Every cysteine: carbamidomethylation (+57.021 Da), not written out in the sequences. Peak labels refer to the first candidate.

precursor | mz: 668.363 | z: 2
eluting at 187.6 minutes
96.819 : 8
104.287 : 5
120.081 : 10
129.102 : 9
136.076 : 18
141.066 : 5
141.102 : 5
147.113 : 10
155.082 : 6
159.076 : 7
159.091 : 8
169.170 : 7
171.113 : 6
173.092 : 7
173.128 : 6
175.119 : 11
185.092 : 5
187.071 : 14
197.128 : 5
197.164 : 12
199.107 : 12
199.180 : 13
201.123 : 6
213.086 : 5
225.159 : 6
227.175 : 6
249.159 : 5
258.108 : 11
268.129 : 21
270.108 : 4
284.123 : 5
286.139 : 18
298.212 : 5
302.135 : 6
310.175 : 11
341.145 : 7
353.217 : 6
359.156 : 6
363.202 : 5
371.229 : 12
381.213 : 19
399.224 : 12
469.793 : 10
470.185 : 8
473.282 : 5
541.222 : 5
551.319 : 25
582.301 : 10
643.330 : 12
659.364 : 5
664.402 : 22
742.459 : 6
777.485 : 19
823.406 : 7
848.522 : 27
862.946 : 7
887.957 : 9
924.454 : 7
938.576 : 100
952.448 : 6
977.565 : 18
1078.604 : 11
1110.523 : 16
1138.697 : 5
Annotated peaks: y1-H2O (129.102) | immonium Y (136.076) | y1 (147.113) | a2 (159.076) | b2 (187.071) | b3 (258.108) | internal-ATE-H2O (284.123) | internal-ALI (298.212) | internal-ATE (302.135) | y2 (310.175) | b4-H2O (341.145) | b4 (359.156) | b5-H2O (470.185) | b6-H2O (541.222) | y5 (551.319) | y6 (664.402) | y7 (777.485) | y8 (848.522) | y9 (977.565) | y10 (1078.604)
Sequence: ADATEALIGALYK
Probability correct: 0.98
PTMs: none; Elemental formula: C60H98N14O20; Matched intensity: 35%; Backbone bonds with an ion: 9 of 12; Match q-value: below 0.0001; Precursor neutral mass: 1334.711 Da; Residues whose order the peaks leave open: A1-D2, G9-L11
Probably co-isolated: TPSIPVVVAGALGR/2 at m/z 668.90, with y1 (175.119) | b2 (199.107) | b3 (286.139) | b4 (399.224) | y5 (473.282) | y8 (742.459) | y10 (938.576) | y12 (1138.697)

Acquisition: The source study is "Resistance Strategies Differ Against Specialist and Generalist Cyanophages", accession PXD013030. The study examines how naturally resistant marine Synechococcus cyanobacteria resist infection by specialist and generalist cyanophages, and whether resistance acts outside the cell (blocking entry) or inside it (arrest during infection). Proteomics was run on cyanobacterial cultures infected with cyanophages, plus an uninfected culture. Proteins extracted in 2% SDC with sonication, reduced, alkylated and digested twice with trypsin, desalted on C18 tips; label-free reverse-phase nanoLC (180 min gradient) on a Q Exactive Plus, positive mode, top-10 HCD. Digestion: trypsin. These are HCD spectra.